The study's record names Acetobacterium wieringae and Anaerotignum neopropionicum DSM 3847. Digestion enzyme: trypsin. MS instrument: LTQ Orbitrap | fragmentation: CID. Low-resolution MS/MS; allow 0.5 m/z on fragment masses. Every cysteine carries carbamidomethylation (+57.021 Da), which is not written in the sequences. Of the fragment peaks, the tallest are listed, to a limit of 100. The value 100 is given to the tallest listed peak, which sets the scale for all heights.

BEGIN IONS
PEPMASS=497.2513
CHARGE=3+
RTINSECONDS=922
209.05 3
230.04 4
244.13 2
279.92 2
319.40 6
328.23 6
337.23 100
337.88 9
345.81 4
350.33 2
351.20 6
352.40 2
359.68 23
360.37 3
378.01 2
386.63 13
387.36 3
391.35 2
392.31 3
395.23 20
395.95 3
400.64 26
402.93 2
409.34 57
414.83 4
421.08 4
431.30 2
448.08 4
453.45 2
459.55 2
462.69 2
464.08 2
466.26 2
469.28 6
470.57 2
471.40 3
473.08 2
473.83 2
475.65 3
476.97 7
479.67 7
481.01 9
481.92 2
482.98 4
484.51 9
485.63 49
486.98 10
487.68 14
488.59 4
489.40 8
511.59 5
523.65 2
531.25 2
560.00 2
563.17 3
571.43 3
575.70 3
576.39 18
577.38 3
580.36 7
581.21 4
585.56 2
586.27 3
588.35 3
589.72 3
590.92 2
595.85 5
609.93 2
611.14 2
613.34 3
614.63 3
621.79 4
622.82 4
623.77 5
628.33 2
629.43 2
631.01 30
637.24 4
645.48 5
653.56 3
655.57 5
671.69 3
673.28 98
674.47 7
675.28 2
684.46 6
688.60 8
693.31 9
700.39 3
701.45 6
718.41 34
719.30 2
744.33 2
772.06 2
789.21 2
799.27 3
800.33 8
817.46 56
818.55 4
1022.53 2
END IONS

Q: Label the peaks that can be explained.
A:
489.40,y5
576.39,y6
673.28,y7
337.23,y7(2+)
386.63,y8(2+)
580.36,y11(2+)
631.01,y12(2+)
688.60,y13(2+)
718.41,b6
359.68,b6(2+)
817.46,b7
409.34,b7(2+)
700.39,b6-18
577.38,y6 iso1
674.47,y7 iso1
719.30,b6 iso1
818.55,b7 iso1

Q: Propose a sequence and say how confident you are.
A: NDTHIHVPSGSTPK
Conf.: 99%

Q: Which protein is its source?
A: Lon protease (lon1_1, A0A1F2PH50, Acetobacterium wieringae), residues 659 to 672; the same sequence is also encoded elsewhere (other genes: 1).

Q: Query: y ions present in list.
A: y5, y6, y7, y8, y11, y12 and y13.

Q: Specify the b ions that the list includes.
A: b6 and b7.

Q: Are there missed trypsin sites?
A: No missed sites.